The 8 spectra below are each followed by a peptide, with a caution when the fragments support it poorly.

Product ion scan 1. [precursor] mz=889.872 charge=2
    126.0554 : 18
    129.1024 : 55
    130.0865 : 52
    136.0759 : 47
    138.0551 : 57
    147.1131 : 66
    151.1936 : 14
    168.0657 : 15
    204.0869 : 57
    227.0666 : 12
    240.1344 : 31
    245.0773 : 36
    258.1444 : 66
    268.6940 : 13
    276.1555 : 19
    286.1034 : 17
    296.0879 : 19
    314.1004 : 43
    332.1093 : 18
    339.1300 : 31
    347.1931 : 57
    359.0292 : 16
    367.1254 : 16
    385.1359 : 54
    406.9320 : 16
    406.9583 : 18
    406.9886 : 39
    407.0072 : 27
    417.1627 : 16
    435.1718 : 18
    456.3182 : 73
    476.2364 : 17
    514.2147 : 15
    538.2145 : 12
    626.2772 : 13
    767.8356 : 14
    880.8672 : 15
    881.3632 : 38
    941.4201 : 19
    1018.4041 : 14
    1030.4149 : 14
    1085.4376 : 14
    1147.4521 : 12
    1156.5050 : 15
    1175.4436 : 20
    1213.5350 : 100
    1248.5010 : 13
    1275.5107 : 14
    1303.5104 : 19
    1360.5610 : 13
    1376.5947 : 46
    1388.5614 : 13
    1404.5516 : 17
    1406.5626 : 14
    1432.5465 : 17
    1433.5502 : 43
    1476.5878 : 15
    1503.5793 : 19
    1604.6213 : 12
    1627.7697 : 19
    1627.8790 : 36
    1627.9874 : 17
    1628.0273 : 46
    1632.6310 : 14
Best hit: EDSAYGSQSVEQEAEK, carrying a sodium ion in place of a proton (+21.982 Da) at an undetermined site
Certainty: probable, 90%
Other possibilities: nothing close
Observed mass: 1777.729 Da
Peak annotations: y1 = 147.11, y2 = 276.16, y3 = 347.19, y4 = 476.24, y8 = 941.42, y10 = 1156.51, y11 = 1213.54, y12 = 1376.59, y14(2+) = 767.84, b2 = 245.08, b3 = 332.11, b11 = 1175.44, b12 = 1303.51, b13 = 1432.55, b14 = 1503.58, b15 = 1632.63, y1-H2O = 129.10, y1-NH3 = 130.09, y2-H2O = 258.14, b2-H2O = 227.07, b3-H2O = 314.10, b4-H2O = 385.14, a11 = 1147.45, a12 = 1275.51, a13 = 1404.55, precursor-H2O(2+) = 880.87, precursor-NH3(2+) = 881.36, imm Y = 136.08

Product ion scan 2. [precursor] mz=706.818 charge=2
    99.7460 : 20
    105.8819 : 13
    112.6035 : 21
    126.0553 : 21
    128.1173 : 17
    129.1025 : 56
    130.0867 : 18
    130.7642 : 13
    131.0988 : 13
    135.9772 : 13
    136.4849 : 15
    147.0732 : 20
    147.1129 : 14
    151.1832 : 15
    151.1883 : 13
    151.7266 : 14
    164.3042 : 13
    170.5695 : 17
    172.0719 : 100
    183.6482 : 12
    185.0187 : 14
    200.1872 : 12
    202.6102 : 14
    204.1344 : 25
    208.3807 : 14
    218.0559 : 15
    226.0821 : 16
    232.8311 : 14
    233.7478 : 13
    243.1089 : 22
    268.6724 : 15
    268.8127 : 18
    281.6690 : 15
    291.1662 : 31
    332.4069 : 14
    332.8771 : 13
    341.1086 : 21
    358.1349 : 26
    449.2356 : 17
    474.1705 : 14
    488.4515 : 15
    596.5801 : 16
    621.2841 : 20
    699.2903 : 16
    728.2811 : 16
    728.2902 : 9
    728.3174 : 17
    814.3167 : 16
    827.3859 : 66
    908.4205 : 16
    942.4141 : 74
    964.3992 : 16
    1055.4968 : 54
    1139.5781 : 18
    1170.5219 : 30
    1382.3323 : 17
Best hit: NGADIDVQEGTSGK + a sodium ion in place of a proton (+21.982 Da) (site open)
Certainty: probable, 90%
Other possibilities: nothing close
Observed mass: 1411.621 Da
Peak annotations: y1 = 147.11, y2 = 204.13, y3 = 291.17, y5 = 449.24, y7 = 728.32, y8 = 827.39, y9 = 942.41, y10 = 1055.50, y11 = 1170.52, y12(2+) = 621.28, b2 = 172.07, b3 = 243.11, b4 = 358.13, b9 = 964.40, y1-H2O = 129.10, y1-NH3 = 130.09, b3-NH3 = 226.08, b4-NH3 = 341.11

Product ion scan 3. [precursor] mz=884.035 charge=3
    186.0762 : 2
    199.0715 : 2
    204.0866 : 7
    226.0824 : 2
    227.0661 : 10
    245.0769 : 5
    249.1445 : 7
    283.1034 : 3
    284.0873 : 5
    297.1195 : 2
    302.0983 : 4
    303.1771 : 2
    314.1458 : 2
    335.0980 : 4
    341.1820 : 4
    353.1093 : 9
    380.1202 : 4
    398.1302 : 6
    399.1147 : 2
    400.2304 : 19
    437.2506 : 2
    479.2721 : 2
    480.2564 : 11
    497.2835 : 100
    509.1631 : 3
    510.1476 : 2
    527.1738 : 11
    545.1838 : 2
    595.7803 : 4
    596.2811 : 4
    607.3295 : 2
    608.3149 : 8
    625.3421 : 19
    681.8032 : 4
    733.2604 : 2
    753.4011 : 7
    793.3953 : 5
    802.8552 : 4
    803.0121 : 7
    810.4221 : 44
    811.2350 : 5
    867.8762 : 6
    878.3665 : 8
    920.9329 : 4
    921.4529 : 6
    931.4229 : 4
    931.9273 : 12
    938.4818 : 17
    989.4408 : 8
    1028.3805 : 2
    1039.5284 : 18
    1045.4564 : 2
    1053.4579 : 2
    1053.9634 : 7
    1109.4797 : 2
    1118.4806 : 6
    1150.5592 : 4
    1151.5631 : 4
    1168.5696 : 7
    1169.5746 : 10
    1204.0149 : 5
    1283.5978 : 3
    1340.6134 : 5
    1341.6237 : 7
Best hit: EDGNEEDKENQGDETQGQQPPQR plus a sodium ion in place of a proton (+21.982 Da), site not determined
Certainty: probable, 90%
Other possibilities: nothing close
Observed mass: 2649.083 Da
Peak annotations: y2 = 303.18, y3 = 400.23, y4 = 497.28, y4(2+) = 249.14, y5 = 625.34, y6 = 753.40, y7 = 810.42, y8 = 938.48, y9 = 1039.53, y10 = 1168.57, y11 = 1283.60, y12 = 1340.61, y16(2+) = 931.42, y18(2+) = 1053.46, b2 = 245.08, b3 = 302.10, b5 = 545.18, y4-H2O = 479.27, y4-NH3 = 480.26, y5-NH3 = 608.31, y7-NH3 = 793.40, y8-NH3 = 921.45, y10-H2O = 1150.56, b2-H2O = 227.07, b3-H2O = 284.09, b4-H2O = 398.13, b4-NH3 = 399.11, b5-H2O = 527.17, precursor-NH3(3+) = 878.37, internal QGQ = 314.15, y10-H2O+i = 1151.56, y10+i = 1169.57, y12+i = 1341.62

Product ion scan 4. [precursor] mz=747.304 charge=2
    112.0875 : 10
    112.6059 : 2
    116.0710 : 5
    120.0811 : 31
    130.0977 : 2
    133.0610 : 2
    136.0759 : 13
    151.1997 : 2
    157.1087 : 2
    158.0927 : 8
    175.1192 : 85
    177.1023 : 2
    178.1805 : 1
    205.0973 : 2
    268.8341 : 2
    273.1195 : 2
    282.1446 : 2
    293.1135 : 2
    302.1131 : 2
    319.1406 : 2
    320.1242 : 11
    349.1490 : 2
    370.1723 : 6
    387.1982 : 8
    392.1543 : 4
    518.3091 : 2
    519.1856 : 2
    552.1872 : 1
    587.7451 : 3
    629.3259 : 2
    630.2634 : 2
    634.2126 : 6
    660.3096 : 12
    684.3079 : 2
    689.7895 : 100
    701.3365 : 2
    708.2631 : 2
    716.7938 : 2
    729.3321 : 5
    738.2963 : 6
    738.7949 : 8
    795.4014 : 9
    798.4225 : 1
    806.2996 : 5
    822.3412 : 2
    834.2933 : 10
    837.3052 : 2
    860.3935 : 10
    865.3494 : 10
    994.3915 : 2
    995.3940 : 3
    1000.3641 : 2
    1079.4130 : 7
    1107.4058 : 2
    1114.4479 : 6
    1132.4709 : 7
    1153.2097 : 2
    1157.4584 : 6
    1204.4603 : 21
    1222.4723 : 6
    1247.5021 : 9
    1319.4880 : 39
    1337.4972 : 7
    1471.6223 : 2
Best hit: DGFYEAELC(+57.02)PDR + a sodium ion in place of a proton (+21.982 Da) (site open)
Certainty: probable, 90%
Other possibilities: nothing close
Observed mass: 1492.593 Da
Peak annotations: y1 = 175.12, y3 = 387.20, y5 = 660.31, y7 = 860.39, y9(2+) = 587.75, y11(2+) = 689.79, b3 = 320.12, b5 = 634.21, b7 = 834.29, b9 = 1107.41, b10 = 1204.46, b11 = 1319.49, y1-H2O = 157.11, y1-NH3 = 158.09, y2-NH3 = 273.12, y3-NH3 = 370.17, y8-NH3 = 994.39, y9-NH3 = 1157.46, b3-H2O = 302.11, a7 = 806.30, a9 = 1079.41, precursor-H2O(2+) = 738.30, precursor-NH3(2+) = 738.79, internal GF-CO = 177.10, internal GF = 205.10, internal GFYE(+21.98) = 519.19, imm R-NH3 = 112.09, imm F = 120.08, imm Y = 136.08, y8-NH3+i = 995.39

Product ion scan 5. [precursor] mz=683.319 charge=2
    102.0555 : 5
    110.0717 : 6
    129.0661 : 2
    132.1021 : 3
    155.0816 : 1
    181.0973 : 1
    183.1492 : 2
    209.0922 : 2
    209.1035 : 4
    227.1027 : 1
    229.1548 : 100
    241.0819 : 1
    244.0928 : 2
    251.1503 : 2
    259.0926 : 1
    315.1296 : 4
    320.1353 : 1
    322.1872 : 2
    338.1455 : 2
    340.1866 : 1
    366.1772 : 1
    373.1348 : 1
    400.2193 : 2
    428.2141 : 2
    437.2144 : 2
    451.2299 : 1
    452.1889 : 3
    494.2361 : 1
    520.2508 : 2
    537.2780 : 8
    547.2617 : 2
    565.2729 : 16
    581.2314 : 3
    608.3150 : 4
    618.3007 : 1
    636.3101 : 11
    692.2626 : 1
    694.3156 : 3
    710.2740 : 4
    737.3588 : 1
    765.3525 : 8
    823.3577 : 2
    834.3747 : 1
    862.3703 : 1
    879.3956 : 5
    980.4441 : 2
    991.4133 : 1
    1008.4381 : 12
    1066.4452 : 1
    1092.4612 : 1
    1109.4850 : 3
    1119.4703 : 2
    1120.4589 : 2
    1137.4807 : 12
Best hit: AGADIHAENEEPL
Certainty: secure, 99%
Other possibilities: nothing close
Monoisotopic mass: 1364.6208 Da
Bonds covered: 10 of 12
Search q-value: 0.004
Observed mass: 1364.623 Da
Peak annotations: y1 = 132.10, y2 = 229.15, b2 = 129.07, b4 = 315.13, b5 = 428.21, b6 = 565.27, b7 = 636.31, b8 = 765.35, b9 = 879.40, b10 = 1008.44, b11 = 1137.48, y3-H2O = 340.19, b6-H2O = 547.26, b7-H2O = 618.30, b9-NH3 = 862.37, b10-NH3 = 991.41, b11-H2O = 1119.47, b11-NH3 = 1120.46, a5 = 400.22, a6 = 537.28, a7 = 608.32, a8 = 737.36, a10 = 980.44, a11 = 1109.49, internal EP-H2O = 209.09, internal HA = 209.10, internal EP = 227.10, internal EE-H2O = 241.08, internal EN = 244.09, internal IH = 251.15, internal EE = 259.09, internal HAE-H2O = 320.14, internal IHA = 322.19, internal HAE = 338.15, internal DIH = 366.18, internal ENE = 373.13, internal ADIH = 437.21, internal IHAE = 451.23, internal HAEN = 452.19, imm E = 102.06, imm H = 110.07

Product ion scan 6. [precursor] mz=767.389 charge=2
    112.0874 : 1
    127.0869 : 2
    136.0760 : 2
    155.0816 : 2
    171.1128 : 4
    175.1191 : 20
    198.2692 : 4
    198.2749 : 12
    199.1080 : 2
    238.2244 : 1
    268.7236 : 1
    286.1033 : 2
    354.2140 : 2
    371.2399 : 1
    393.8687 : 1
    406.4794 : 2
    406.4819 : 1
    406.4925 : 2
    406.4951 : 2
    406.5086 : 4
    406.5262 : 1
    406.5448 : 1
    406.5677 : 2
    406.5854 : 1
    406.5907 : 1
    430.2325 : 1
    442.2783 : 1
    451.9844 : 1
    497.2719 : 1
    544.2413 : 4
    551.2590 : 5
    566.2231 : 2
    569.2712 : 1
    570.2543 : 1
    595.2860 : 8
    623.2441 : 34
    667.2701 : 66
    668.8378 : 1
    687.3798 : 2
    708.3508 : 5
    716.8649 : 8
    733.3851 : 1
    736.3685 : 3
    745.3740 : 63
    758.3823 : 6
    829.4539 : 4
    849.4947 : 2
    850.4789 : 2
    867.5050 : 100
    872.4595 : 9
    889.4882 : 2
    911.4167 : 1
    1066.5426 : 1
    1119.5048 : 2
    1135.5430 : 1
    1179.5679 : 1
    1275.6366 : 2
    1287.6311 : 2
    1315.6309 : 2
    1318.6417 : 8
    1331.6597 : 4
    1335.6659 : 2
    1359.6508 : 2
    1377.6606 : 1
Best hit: TPPYADPSLQAPVR + a sodium ion in place of a proton (+21.982 Da) (site open)
Certainty: uncertain, 40%
Other possibilities: nothing close
Observed mass: 1532.763 Da
Peak annotations: y1 = 175.12, y3 = 371.24, y4 = 442.28, y8 = 867.51, y12 = 1335.67, y13(2+) = 716.86, b2 = 199.11, b6 = 667.27, b13 = 1359.65, y3-NH3 = 354.21, y8-H2O = 849.49, y8-NH3 = 850.48, y12-NH3 = 1318.64, y13-NH3(2+) = 708.35, a2 = 171.11, a13 = 1331.66, precursor-H2O(2+) = 758.38, internal PSLQA = 497.27, internal PPYAD(+21.98) = 566.22, imm R-NH3 = 112.09, imm Y = 136.08

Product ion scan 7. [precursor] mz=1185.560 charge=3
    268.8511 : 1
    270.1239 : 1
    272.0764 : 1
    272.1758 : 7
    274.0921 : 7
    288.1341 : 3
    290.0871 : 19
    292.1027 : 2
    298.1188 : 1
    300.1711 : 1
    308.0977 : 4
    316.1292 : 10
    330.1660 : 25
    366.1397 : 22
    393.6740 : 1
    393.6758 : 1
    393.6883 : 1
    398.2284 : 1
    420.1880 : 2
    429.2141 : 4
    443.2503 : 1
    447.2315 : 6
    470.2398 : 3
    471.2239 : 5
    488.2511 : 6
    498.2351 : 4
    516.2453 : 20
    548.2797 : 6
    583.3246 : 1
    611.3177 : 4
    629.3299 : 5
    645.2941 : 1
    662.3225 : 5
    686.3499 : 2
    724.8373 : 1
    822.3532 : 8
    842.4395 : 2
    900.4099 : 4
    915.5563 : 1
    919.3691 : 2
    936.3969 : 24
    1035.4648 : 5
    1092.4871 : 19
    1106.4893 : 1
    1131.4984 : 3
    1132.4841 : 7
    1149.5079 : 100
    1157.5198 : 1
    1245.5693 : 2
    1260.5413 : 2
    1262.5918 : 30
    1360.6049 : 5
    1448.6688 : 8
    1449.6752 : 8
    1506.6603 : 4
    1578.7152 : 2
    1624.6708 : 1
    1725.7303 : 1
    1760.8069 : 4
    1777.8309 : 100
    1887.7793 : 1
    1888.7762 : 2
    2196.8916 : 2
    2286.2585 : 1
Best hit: no confident match
Observed mass: 3553.658 Da

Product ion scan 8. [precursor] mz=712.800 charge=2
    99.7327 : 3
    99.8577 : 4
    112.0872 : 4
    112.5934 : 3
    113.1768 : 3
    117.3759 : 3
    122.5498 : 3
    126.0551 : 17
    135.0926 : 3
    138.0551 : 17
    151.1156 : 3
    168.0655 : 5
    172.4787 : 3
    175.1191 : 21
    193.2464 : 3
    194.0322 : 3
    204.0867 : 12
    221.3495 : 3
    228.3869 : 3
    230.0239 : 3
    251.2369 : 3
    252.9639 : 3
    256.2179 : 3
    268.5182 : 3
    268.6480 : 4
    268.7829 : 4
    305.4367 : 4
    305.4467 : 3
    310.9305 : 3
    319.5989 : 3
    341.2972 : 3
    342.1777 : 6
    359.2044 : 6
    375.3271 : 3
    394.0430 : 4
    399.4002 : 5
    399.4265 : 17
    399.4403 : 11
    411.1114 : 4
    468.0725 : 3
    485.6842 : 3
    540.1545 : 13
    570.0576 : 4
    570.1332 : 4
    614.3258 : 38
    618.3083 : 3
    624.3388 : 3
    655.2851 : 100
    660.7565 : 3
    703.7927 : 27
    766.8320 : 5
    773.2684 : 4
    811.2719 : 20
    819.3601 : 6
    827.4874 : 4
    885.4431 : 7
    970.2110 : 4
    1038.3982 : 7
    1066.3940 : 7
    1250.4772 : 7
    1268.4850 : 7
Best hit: DSGEEAAEPSAPSR, carrying a sodium ion in place of a proton (+21.982 Da) at an undetermined site
Certainty: outside chance, 30%
Other possibilities: nothing close
Observed mass: 1423.585 Da
Peak annotations: y1 = 175.12, y3 = 359.20, y6 = 614.33, y9 = 885.44, b4 = 411.11, b5 = 540.15, b8 = 811.27, b11 = 1066.39, b13 = 1250.48, y3-NH3 = 342.18, a11 = 1038.40, precursor-H2O(2+) = 703.79, imm R-NH3 = 112.09

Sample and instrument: The sample was prepared from Homo sapiens. The study examines how two DNA damaging agents, etoposide and hydroxyurea, change the phosphorylation of the NF-kB subunit RelA and its binding partners over time in U2OS cells. HA-tagged RelA was immunoprecipitated from cells treated for 30, 60 or 120 min or from DMSO controls, in three biological replicates, and phosphopeptides were quantified label-free. Recorded for this sample: strain: U2OS expressing HA-RelA; material: HA-RelA immunoprecipitate from cell lysate; genotype: stable HA-RelA expression; extract: TiO2 phosphopeptide enrichment; medium: DMEM with 10% fetal bovine serum. Proteins were cut into peptides with trypsin. The peptide ions were fragmented by CID; the mass spectrometer was Q Exactive HF.